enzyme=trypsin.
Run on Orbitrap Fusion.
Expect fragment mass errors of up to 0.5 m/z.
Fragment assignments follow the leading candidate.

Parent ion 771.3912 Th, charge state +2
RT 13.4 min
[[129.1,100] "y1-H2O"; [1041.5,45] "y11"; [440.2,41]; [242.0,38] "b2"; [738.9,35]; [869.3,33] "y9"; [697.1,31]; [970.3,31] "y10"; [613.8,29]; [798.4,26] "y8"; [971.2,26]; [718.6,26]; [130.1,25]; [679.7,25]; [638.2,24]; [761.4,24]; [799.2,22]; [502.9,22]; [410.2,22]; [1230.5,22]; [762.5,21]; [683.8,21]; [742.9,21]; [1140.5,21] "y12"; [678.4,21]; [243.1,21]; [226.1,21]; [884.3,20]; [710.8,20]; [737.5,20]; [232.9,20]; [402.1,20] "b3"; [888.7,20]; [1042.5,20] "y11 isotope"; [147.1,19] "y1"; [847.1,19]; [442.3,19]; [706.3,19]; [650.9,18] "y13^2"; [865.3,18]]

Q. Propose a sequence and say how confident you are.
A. LQC(+57.02)VATAGSHLGEAK, very high, 99%

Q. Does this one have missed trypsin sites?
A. No, none.

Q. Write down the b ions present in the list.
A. b2 and b3.

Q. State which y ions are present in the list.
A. y1, y8, y9, y10, y11, y12 and y13.

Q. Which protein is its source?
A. Transcription initiation factor TFIID subunit 5 (Taf5, P49846, Drosophila melanogaster), residues 252 to 266.